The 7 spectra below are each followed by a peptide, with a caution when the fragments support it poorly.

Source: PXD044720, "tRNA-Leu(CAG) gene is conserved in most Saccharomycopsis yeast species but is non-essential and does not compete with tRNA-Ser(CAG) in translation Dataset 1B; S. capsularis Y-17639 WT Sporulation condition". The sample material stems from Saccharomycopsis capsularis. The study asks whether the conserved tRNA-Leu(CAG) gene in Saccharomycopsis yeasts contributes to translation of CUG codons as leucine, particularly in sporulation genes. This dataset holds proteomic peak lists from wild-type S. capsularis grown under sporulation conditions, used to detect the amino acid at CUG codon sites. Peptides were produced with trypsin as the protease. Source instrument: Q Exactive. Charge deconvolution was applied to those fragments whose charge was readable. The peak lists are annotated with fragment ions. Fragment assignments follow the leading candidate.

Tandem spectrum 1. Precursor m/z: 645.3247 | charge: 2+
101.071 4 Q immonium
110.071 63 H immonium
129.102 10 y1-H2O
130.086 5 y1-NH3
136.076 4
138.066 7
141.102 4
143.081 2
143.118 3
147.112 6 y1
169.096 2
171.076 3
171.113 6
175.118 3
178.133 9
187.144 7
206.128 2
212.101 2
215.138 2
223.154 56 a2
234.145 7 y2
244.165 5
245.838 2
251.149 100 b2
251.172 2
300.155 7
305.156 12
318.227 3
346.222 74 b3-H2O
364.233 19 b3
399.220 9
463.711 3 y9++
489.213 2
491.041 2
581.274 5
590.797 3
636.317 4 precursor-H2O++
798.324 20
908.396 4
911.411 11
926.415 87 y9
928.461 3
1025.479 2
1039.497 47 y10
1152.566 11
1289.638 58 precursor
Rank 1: HLIPSAQTGESK with a sodium ion in place of a proton (+21.982 Da); the site is not settled (weak)

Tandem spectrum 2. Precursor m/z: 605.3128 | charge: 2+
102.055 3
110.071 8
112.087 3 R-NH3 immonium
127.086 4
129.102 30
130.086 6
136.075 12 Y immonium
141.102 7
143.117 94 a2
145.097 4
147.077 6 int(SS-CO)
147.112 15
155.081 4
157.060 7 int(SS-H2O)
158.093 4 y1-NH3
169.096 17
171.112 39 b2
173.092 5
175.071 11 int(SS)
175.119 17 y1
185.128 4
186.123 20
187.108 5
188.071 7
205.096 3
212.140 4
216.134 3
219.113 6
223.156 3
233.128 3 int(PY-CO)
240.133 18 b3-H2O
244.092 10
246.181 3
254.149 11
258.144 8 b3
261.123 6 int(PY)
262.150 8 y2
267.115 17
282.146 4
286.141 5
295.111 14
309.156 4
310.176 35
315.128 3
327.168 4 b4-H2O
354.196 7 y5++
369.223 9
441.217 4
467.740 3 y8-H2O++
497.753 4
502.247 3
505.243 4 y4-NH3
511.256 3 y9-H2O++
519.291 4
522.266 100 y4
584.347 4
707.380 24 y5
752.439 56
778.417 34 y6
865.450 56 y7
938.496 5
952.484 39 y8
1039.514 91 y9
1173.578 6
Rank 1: GISSSAK[Carbamidomethyl]PYSR (strong)
Bonds covered: 8 of 10

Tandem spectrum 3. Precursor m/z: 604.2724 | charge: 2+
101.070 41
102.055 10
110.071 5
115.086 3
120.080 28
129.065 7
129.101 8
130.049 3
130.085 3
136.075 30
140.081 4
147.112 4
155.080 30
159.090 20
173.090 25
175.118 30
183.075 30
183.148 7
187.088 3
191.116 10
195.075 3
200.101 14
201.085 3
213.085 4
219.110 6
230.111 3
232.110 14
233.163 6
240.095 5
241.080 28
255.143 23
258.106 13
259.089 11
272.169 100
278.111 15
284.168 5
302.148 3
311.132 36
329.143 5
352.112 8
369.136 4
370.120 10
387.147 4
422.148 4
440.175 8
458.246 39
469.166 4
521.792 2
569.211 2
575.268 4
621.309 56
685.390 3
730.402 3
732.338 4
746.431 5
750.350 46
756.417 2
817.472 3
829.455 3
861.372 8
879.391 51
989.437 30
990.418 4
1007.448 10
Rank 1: unknown

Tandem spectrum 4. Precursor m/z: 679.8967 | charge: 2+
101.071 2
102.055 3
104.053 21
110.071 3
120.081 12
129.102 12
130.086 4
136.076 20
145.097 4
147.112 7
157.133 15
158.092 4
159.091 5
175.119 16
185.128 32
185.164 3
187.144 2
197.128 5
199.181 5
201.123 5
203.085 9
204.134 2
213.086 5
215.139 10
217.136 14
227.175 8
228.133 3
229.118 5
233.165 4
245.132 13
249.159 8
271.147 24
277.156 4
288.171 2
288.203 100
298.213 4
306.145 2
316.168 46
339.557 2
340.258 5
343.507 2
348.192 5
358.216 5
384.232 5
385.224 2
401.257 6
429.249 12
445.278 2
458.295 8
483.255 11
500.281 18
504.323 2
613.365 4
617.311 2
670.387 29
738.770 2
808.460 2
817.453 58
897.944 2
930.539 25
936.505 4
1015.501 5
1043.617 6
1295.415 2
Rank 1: unassigned

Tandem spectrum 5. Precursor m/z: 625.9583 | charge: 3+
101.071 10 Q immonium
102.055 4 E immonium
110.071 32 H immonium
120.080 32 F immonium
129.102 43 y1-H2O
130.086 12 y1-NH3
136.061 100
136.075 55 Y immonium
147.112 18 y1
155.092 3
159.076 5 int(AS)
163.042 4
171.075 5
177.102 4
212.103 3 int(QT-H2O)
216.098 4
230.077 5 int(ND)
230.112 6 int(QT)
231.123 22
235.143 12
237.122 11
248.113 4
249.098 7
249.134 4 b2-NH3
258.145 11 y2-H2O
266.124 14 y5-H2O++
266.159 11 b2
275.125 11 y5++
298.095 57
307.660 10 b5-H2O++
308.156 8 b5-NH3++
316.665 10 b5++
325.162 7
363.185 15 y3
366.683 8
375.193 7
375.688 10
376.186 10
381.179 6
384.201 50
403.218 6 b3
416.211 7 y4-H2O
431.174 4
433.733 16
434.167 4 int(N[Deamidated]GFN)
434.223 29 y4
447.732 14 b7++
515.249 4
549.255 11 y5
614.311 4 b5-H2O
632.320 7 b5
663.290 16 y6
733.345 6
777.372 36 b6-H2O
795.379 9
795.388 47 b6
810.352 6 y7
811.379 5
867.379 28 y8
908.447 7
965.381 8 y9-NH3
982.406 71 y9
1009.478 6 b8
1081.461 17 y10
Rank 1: KHHQTYVN[Deamidated]GFNDASEK (very strong)
Bonds covered: 12 of 15

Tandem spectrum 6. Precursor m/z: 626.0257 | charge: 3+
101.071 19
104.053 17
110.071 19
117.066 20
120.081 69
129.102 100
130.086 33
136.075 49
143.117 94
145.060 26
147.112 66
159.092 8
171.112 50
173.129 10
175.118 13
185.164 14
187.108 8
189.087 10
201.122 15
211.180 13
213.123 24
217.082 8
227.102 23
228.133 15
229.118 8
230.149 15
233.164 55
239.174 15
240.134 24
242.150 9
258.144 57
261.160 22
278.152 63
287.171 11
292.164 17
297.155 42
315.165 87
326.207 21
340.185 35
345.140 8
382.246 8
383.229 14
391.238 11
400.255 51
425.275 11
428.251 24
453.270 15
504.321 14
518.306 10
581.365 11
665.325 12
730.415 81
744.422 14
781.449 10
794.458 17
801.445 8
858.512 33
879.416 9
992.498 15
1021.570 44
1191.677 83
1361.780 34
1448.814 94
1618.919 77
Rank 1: no reliable match

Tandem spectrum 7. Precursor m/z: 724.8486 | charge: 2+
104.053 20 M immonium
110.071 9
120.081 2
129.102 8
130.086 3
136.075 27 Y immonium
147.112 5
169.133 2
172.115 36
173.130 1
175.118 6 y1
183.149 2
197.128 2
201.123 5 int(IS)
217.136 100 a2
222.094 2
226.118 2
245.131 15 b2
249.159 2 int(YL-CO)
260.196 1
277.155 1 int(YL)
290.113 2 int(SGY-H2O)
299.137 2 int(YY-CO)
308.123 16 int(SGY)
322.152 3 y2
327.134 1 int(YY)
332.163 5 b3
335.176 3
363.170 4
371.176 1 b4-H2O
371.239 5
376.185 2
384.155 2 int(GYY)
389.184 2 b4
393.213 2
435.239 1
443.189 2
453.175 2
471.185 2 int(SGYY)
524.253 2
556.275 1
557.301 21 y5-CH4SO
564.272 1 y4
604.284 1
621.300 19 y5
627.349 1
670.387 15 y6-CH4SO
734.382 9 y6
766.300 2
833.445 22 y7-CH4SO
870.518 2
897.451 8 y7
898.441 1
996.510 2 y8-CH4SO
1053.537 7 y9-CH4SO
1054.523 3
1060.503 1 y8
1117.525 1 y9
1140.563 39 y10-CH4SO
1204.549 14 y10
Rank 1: MISGYYLGE[Methyl]VM[Oxidation]R (moderate)